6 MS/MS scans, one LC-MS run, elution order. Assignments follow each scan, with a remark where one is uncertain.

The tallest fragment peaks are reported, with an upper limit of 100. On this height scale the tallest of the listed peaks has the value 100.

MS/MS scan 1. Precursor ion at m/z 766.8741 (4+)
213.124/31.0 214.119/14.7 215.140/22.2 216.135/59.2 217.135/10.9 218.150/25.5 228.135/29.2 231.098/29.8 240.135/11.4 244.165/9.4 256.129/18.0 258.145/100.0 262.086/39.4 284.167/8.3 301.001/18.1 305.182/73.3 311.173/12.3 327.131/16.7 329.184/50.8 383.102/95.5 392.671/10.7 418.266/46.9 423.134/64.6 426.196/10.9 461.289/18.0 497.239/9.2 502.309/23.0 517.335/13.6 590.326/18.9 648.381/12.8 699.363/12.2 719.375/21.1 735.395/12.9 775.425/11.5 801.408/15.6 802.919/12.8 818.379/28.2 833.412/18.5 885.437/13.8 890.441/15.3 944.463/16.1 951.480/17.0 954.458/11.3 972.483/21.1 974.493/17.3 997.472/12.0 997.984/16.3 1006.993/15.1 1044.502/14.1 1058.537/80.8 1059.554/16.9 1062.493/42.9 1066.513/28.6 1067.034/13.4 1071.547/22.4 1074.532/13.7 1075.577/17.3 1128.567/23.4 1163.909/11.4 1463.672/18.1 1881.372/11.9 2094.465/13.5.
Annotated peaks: no assignments
Hits: unassigned
Neutral mass: 3063.467 Da

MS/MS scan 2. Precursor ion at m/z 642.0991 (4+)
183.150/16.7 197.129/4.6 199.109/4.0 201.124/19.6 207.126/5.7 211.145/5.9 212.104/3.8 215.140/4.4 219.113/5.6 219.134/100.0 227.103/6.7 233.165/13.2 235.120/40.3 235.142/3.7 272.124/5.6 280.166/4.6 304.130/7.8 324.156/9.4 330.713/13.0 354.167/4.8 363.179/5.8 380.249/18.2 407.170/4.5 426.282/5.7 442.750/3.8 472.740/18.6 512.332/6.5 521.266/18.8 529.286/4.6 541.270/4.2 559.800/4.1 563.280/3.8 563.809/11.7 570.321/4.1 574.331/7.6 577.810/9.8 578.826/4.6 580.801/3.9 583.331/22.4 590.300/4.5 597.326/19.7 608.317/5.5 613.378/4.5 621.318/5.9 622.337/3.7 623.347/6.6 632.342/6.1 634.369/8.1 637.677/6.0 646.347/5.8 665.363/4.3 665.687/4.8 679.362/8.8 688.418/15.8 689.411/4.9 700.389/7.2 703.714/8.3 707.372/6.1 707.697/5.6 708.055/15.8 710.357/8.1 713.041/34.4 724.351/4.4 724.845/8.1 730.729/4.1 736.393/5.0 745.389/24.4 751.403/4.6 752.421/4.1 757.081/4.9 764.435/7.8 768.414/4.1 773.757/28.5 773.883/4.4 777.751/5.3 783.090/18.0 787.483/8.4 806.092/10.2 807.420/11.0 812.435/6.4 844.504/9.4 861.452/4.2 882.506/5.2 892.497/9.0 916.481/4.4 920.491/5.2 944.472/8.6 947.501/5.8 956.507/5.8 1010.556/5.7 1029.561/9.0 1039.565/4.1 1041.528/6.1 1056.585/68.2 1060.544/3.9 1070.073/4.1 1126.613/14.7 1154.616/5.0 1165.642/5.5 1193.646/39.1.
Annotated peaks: [(219.134, "y2 +SL"), (1010.556, "y9"), (861.452, "y15^2+"), (426.282, "b3 +[Formyl]-KLR"), (688.418, "b5 +VY"), (787.483, "b6 +V"), (844.504, "b7 +G"), (1056.585, "b9 +PD"), (1193.646, "b10 +H"), (597.326, "b10^2+"), (637.677, "b16^3+"), (713.041, "b18^3+ +PE"), (745.389, "b19^3+ +P"), (783.090, "b20^3+ +I"), (201.124, "y2-H2O"), (1039.565, "b9-NH3"), (947.501, "b16-NH3^2+"), (1060.544, "b18-NH3^2+"), (1165.642, "a10"), (324.156, "internal PEP"), (363.179, "internal PHQ"), (407.170, "internal GPDH")]
Hits:
1) [Formyl]-KLRVYVGPDHPHQAQRPEPISL (confidence 0.65)
2) K[Formyl]LRVYVGPDHPHQAQRPEPISL (confidence 0.15)
Neutral mass: 2564.367 Da

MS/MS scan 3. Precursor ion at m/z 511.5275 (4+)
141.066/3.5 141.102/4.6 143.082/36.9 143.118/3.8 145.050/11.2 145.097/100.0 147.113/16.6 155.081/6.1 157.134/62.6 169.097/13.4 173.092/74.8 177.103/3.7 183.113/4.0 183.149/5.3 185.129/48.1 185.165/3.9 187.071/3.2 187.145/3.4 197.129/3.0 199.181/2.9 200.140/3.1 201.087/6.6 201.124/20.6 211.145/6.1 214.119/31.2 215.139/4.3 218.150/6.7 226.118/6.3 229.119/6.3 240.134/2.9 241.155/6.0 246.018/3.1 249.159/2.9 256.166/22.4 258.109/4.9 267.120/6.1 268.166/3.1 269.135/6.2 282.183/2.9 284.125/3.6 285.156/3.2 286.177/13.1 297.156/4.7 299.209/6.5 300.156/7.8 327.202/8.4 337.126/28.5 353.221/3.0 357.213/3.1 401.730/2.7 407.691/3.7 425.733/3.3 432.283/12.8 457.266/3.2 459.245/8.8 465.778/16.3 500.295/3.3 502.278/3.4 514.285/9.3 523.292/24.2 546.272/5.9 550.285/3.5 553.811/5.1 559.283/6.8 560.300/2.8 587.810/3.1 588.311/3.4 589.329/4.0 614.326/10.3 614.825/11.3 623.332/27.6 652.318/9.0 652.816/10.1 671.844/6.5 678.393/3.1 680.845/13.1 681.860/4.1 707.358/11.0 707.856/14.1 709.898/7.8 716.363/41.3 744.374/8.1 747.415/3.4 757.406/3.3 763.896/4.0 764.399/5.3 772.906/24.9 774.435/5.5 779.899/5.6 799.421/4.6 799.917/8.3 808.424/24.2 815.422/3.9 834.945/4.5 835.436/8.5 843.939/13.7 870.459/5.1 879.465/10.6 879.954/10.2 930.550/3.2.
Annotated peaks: [(147.113, "y1 +K"), (218.150, "y2 +A"), (432.283, "y4 +LT"), (930.550, "y8"), (465.778, "y8^2+"), (523.292, "y9^2+ +N[Deamidated]"), (587.810, "y10^2+ +E"), (623.332, "y11^2+ +A"), (680.845, "y12^2+ +D"), (716.363, "y13^2+ +A"), (772.906, "y14^2+ +L"), (808.424, "y15^2+ +A"), (843.939, "y16^2+ +A"), (879.465, "y17^2+ +A"), (173.092, "b2 +TA"), (286.177, "b3 +I"), (357.213, "b4 +A"), (200.140, "y2-H2O"), (201.124, "y2-NH3"), (457.266, "y8-NH3^2+"), (514.285, "y9-H2O^2+"), (614.326, "y11-H2O^2+"), (671.844, "y12-H2O^2+"), (707.358, "y13-H2O^2+"), (707.856, "y13-NH3^2+"), (763.896, "y14-H2O^2+"), (764.399, "y14-NH3^2+"), (799.421, "y15-H2O^2+"), (799.917, "y15-NH3^2+"), (834.945, "y16-H2O^2+"), (835.436, "y16-NH3^2+"), (870.459, "y17-H2O^2+"), (155.081, "b2-H2O"), (268.166, "b3-H2O"), (145.097, "a2"), (143.082, "internal AA"), (157.134, "internal AI-CO"), (185.129, "internal AI"), (187.071, "internal AD"), (187.145, "internal LT-CO"), (197.129, "internal LT-H2O"), (201.087, "internal AE"), (214.119, "internal AAA"), (215.139, "internal LT"), (229.119, "internal DL"), (256.166, "internal AIA"), (258.109, "internal ADA"), (300.156, "internal LAD"), (327.202, "internal AIAA"), (588.311, "y10^2+ iso1"), (614.825, "y11-H2O^2+ iso1")]
Hits:
1) TAIAAALADAEN[Deamidated]RARDLTAK (confidence 0.99)
Modified residues: deamidation on N12; Calculated monoisotopic mass: 2042.0756 Da; Explained intensity: 75%; Neutral mass: 2042.081 Da

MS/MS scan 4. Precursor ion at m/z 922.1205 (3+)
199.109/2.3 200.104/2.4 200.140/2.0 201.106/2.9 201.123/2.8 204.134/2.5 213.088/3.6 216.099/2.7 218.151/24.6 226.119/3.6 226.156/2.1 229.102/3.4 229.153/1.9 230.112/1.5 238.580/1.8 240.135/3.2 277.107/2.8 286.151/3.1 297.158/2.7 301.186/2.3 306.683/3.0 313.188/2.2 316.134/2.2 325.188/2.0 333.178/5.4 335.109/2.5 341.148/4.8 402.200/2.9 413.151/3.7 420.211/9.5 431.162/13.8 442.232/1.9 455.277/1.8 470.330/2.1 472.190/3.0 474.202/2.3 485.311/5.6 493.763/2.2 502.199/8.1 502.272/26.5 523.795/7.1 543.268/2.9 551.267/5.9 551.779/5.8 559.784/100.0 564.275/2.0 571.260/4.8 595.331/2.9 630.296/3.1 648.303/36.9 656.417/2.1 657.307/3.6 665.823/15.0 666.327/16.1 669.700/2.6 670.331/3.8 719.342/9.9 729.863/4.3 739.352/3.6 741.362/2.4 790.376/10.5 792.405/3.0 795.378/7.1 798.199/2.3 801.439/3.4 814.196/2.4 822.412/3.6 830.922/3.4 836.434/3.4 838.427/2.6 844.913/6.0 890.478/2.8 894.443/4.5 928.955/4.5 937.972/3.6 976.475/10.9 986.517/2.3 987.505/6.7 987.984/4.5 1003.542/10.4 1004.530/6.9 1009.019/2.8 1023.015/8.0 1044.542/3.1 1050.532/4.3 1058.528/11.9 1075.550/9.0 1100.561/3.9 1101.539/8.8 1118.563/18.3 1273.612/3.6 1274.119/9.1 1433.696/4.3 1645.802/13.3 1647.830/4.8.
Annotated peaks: [(218.151, "y2 +AK"), (333.178, "y3 +D"), (420.211, "y4 +S"), (648.303, "y6 +PM"), (719.342, "y7 +A"), (790.376, "y8 +A"), (976.475, "y10 +SV"), (1075.550, "y11 +V"), (1433.696, "y14 +QMV"), (1645.802, "y16 +PD"), (286.151, "b2 +RE"), (306.683, "b5^2+ +GIR"), (1003.542, "b8 +YLD"), (502.272, "b8^2+"), (1118.563, "b9 +D"), (559.784, "b9^2+"), (665.823, "b11^2+ +PD"), (729.863, "b12^2+ +Q"), (795.378, "b13^2+ +M"), (844.913, "b14^2+ +V"), (894.443, "b15^2+ +V"), (937.972, "b16^2+ +S"), (987.505, "b17^2+ +V"), (1023.015, "b18^2+ +A"), (1058.528, "b19^2+ +A"), (1273.612, "b23^2+"), (200.140, "y2-H2O"), (201.123, "y2-NH3"), (402.200, "y4-H2O"), (630.296, "y6-H2O"), (595.331, "b5-NH3"), (986.517, "b8-NH3"), (493.763, "b8-NH3^2+"), (1100.561, "b9-H2O"), (1101.539, "b9-NH3"), (551.267, "b9-NH3^2+"), (657.307, "b11-NH3^2+"), (928.955, "b16-H2O^2+"), (201.106, "internal PM-CO"), (213.088, "internal DP"), (229.102, "internal PM"), (240.135, "internal AAP"), (316.134, "internal PMS"), (341.148, "internal PDQ"), (431.162, "internal PMSD"), (472.190, "internal PDQM"), (474.202, "internal DQMV"), (502.199, "internal PMSDA"), (571.260, "internal PDQMV"), (666.327, "b11^2+ iso1"), (1274.119, "b23^2+ iso1")]
Hits:
1) REGIRYLDDPDQMVVSVAAPMSDAK picked at isotope +1 (confidence 0.99)
Modified residues: none; Calculated monoisotopic mass: 2762.3368 Da; Explained intensity: 78%; Neutral mass: 2763.340 Da (M+1 peak)

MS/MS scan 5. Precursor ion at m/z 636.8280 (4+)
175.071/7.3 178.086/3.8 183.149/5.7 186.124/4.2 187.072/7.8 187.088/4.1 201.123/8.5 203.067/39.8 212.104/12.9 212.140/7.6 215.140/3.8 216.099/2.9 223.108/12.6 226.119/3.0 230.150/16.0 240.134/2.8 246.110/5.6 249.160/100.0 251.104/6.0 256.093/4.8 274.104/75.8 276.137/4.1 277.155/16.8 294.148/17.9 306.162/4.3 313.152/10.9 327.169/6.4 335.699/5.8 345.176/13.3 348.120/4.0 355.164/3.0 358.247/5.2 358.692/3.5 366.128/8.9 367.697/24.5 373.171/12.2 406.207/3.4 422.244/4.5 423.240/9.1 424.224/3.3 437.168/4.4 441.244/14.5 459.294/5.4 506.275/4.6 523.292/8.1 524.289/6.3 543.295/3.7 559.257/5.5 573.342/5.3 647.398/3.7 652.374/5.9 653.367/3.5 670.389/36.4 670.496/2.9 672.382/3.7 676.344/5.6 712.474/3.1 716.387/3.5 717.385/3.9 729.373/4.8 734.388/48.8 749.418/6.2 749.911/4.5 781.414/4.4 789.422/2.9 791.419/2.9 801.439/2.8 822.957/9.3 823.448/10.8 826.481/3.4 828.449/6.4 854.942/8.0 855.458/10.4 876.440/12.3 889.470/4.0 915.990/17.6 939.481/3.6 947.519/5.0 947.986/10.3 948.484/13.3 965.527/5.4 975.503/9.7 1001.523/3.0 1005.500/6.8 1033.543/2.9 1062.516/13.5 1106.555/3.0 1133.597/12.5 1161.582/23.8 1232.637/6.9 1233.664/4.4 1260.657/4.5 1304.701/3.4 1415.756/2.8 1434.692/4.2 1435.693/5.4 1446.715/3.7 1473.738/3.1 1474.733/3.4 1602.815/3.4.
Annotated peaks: [(294.148, "y2 +M[Oxidation]K"), (422.244, "y3 +K"), (523.292, "y4 +T"), (734.388, "y6 +PN"), (367.697, "y6^2+"), (1106.555, "y10"), (781.414, "y13^2+ +WRI"), (854.942, "y14^2+ +F"), (947.986, "y15^2+ +W"), (277.155, "b2 +LY"), (230.150, "y2-CH4SO"), (276.137, "y2-H2O"), (358.247, "y3-CH4SO"), (459.294, "y4-CH4SO"), (670.389, "y6-CH4SO"), (335.699, "y6-CH4SO^2+"), (358.692, "y6-H2O^2+"), (826.481, "y8-CH4SO"), (749.418, "y13-CH4SO^2+"), (915.990, "y15-CH4SO^2+"), (939.481, "y15-NH3^2+"), (249.160, "a2"), (256.093, "internal SDA-H2O"), (274.104, "internal SDA"), (313.152, "internal PNT"), (348.120, "internal YSD-H2O"), (366.128, "internal YSD"), (373.171, "internal SDAV"), (437.168, "internal YSDA"), (441.244, "internal PNTK"), (948.484, "y15^2+ iso1")]
Hits:
1) LYSDAVWFWRISEGVPNTKM[Oxidation]K picked at isotope +1 (confidence 0.90)
Modified residues: oxidation on M20; Calculated monoisotopic mass: 2542.2679 Da; Explained intensity: 53%; Neutral mass: 2543.283 Da (M+1 peak)

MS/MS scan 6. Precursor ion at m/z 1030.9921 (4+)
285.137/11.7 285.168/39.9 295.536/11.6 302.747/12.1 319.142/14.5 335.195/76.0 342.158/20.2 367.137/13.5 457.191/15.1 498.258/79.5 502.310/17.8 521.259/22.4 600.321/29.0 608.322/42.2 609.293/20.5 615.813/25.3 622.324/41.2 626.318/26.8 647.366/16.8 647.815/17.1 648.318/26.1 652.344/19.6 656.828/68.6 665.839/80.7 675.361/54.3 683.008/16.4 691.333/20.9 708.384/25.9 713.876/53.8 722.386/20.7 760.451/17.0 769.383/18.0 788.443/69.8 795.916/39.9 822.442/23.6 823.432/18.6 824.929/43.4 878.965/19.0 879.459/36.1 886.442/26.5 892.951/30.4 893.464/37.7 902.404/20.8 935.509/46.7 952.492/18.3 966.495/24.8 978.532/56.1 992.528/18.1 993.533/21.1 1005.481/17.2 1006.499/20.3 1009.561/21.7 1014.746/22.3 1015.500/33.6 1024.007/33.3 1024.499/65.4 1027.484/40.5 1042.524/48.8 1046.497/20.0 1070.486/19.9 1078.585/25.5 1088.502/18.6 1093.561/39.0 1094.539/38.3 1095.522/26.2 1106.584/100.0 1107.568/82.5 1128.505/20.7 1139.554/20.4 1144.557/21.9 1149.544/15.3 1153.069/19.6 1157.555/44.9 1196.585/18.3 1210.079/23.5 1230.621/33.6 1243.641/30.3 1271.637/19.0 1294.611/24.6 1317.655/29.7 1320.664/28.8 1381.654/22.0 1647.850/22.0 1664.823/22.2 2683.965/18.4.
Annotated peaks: [(335.195, "y3 +STK"), (498.258, "y4 +Y"), (626.318, "y5 +Q"), (886.442, "y7 +M[Oxidation]L"), (1042.524, "y9 +GV"), (1157.555, "y10 +D"), (1294.611, "y11 +H"), (647.815, "y11^2+"), (1381.654, "y12 +S"), (691.333, "y12^2+"), (285.168, "b3 +AGR"), (675.361, "b6 +QYV"), (788.443, "b7 +I"), (935.509, "b8 +F"), (992.528, "b9 +G"), (1106.584, "b10 +N"), (1243.641, "b11 +H"), (622.324, "b11^2+"), (665.839, "b12^2+ +S"), (722.386, "b13^2+ +L"), (795.916, "b14^2+ +F"), (1647.850, "b15 +G"), (892.951, "b16^2+ +H"), (966.495, "b17^2+ +F"), (1024.007, "b18^2+ +D"), (683.008, "b18^3+"), (609.293, "y5-NH3"), (822.442, "y7-CH4SO"), (978.532, "y9-CH4SO"), (1093.561, "y10-CH4SO"), (1139.554, "y10-H2O"), (1230.621, "y11-CH4SO"), (615.813, "y11-CH4SO^2+"), (1317.655, "y12-CH4SO"), (656.828, "b12-H2O^2+"), (713.876, "b13-NH3^2+"), (1015.500, "b18-NH3^2+"), (647.366, "a6"), (760.451, "a7"), (1078.585, "a10"), (1014.746, "p-CH4SO^4+"), (285.137, "internal HF"), (319.142, "internal FGN"), (342.158, "internal FGH"), (648.318, "y11^2+ iso1"), (993.533, "b9 iso1")]
Hits:
1) AGRQYVIFGNHSLFGHFDWANTGYSHDGVM[Oxidation]LQYSTK picked at isotope +1 (confidence 0.75)
2) AGRQYVIFGNHSLFGHFDWAN[Deamidated]TGYSHDGVM[Oxidation]LQYSTK (confidence 0.25)
Neutral mass: 4119.939 Da (M+1 peak)

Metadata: Sample species: Nitrospira moscoviensis. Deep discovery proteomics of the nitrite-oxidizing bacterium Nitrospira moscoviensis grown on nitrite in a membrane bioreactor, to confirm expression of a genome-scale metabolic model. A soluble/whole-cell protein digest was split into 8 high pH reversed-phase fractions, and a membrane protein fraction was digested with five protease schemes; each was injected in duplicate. Protease: trypsin. Instrument for these spectra: Q Exactive.